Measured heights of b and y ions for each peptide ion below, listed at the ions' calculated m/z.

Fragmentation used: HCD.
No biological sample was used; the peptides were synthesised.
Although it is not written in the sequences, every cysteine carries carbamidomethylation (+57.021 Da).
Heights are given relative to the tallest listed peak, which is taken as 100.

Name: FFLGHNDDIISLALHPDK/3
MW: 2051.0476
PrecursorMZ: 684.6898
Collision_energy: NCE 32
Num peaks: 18
147.1128 34 y1
262.1397 8 y2
295.1441 15 b2
340.6899 7 y6++
359.1925 69 y3
440.7480 10 y8++
473.7063 15 b8++
496.2514 27 y4
602.3085 11 b5
609.3355 19 y5
630.3064 13 b11++
680.3726 51 y6
793.4567 23 y7
880.4887 100 y8
946.4053 64 b8
993.5728 19 y9
1059.4894 99 b9
1172.5735 11 b10

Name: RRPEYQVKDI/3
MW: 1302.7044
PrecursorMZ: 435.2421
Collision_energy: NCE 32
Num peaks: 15
132.1019 21 y1
157.1084 2 b2++
247.1288 19 y2
270.1561 8 b4++
313.2095 5 b2
351.6877 9 b5++
375.2238 6 y3
415.7170 100 b6++
465.2512 37 b7++
529.2987 91 b8++
539.3049 4 b4
586.8122 43 b9++
702.3682 3 b5
830.4268 7 b6
929.4952 3 b7

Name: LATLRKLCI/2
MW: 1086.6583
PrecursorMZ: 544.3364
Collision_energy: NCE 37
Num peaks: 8
132.1019 41 y1
185.1284 52 b2
292.1326 43 y2
487.7944 44 y8++
683.4563 30 b6
689.4127 24 y5
903.5444 100 y7
974.5815 53 y8

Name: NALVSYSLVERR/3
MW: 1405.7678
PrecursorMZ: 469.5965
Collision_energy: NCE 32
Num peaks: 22
166.1137 2 y2++
175.1190 13 y1
186.0873 19 b2
280.1692 1 y4++
299.1714 14 b3
331.2201 12 y2
336.7112 2 y5++
380.2272 5 y6++
398.2398 1 b4
460.2627 2 y3
461.7589 12 y7++
505.2749 71 y8++
554.8091 100 y9++
559.3311 2 y4
611.3511 78 y10++
616.8353 1 b11++
646.8697 15 y11++
672.4152 1 y5
759.4471 4 y6
922.5105 1 y7
1009.5425 3 y8
1108.6110 1 y9

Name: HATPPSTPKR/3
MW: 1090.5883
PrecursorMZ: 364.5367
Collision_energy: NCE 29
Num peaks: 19
175.1190 45 y1
200.6370 28 y3++
204.1055 6 b4++
209.1033 43 b2
251.1608 4 y4++
252.6319 5 b5++
296.1479 2 b6++
303.2139 14 y2
310.1510 89 b3
343.2032 14 y6++
391.7296 44 y7++
400.2667 100 y3
407.2037 24 b4
442.2534 1 y8++
501.3144 22 y4
588.3464 43 y5
591.2885 6 b6
685.3992 41 y6
782.4519 5 y7

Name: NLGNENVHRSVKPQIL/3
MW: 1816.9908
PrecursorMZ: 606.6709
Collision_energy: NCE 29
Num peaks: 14
132.1019 18 y1
228.1343 21 b2
245.1860 5 y2
285.1557 3 b3
470.2973 14 y4
539.3300 4 y9++
598.3923 2 y5
645.8857 4 y11++
710.4070 6 y12++
767.4285 8 y13++
787.4133 14 b14++
795.9391 100 y14++
843.9553 4 b15++
852.4812 7 y15++

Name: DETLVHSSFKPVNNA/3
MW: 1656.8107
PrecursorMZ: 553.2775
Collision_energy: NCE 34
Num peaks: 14
204.0979 11 y2
245.0768 100 b2
318.1408 7 y3
346.1245 18 b3
459.2086 4 b4
514.2620 32 y5
550.7778 33 y10++
600.3120 18 y11++
642.3569 11 y6
656.8541 9 y12++
707.3779 25 y13++
789.4254 9 y7
876.4574 10 y8
963.4894 11 y9

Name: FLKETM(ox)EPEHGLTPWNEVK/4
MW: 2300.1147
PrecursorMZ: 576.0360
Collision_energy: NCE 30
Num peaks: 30
147.1128 48 y1
246.1812 37 y2
261.1598 28 b2
375.2238 8 y3
383.6938 9 b6++
386.7030 100 y6++
437.2227 13 y11+++
437.2269 13 y7++
439.2044 18 b11+++
448.2151 10 b7++
489.2667 73 y4
510.5817 6 b13+++
518.2973 7 b4
590.8091 12 y10++
619.3450 10 b5
629.7922 11 b10++
658.3030 46 b11++
675.3461 67 y5
680.9947 45 y17+++
703.8568 32 y12++
714.8450 48 b12++
718.6894 19 y18+++
719.0103 22 b18+++
765.3689 61 b13++
766.3804 29 b6
768.3781 12 y13++
772.3988 95 y6
873.4465 14 y7
956.9409 8 y16++
1043.5520 8 y9